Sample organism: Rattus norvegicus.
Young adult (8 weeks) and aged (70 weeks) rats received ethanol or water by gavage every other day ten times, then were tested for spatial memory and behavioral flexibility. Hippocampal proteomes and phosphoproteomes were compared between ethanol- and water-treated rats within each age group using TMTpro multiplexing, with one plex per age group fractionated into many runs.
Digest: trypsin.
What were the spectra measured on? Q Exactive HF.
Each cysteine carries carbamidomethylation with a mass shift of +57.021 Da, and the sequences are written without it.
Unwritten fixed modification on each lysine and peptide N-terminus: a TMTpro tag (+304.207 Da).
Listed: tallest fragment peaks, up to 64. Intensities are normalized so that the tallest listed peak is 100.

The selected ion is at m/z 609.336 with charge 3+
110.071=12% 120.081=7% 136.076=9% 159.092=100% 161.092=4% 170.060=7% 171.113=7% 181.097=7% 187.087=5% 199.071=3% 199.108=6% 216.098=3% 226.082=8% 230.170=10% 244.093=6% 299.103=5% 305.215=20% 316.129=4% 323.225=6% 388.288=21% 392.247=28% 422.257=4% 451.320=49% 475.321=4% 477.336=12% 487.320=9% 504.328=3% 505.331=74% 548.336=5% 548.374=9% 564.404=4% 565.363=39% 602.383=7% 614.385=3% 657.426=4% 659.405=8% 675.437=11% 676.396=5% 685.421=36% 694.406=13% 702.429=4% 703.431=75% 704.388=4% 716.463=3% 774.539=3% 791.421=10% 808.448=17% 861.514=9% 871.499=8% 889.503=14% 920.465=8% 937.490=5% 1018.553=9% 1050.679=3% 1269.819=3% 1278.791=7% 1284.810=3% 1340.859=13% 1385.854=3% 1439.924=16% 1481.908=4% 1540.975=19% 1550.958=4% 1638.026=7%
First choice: SLPTWENENK
ID confidence: 99%
PTMs: only the fixed ones
Chemical formula: C69[13C]14H130N16[15N]4O25
Explained intensity: 73%
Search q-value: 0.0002
Organism: Rattus norvegicus
Labelled peaks:
m/z 159.092: Imm-W
m/z 171.113: int PT-28
m/z 181.097: int PT-18
m/z 199.108: int PT
m/z 216.098: int EN-28
m/z 226.082: int EN-18
m/z 244.093: int EN
m/z 305.215: cleaved tag
m/z 316.129: int WE
m/z 392.247: b1
m/z 451.320: y1
m/z 477.336: a2
m/z 487.320: b2-18
m/z 505.331: b2
m/z 548.336: y2-17
m/z 565.363: y2
m/z 602.383: b3
m/z 675.437: a4
m/z 676.396: y3-18
m/z 685.421: b4-18
m/z 694.406: y3
m/z 703.431: b4
m/z 791.421: y4-17
m/z 808.448: y4
m/z 861.514: a5
m/z 871.499: b5-18
m/z 889.503: b5
m/z 920.465: y5-17
m/z 937.490: y5
m/z 1018.553: b6